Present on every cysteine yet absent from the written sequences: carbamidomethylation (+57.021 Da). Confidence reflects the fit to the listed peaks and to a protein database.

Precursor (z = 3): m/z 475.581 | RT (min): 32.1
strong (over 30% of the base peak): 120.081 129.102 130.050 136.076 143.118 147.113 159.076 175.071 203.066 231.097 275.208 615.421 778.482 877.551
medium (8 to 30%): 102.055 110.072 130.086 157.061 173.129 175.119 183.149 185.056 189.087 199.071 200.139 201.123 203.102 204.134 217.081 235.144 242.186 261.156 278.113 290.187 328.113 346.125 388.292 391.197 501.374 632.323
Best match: DSDTEVYNIIKK - 0.99
PTMs: none
Intensity explained: 53%
Taxon: Equus caballus
Neutral mass: 1423.721 Da
Peak annotations: 147.113 [y1]; 275.208 [y2]; 388.292 [y3]; 501.374 [y4]; 615.421 [y5]; 778.482 [y6]; 877.551 [y7]; 203.066 [b2]; 129.102 [y1-H2O]; 130.086 [y1-NH3]; 185.056 [b2-H2O]; 175.071 [a2]; 328.113 [int(DTE-H2O)]; 346.125 [int(DTE)]; 391.197 [int(YNI)]; 102.055 [Imm-E]; 136.076 [Imm-Y]

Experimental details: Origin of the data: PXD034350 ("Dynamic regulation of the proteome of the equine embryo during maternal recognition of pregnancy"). Biological source: Equus caballus. Sample details: material: embryo (conceptus). Digested with trypsin. Fragmentation by HCD; spectra measured on Q Exactive HF.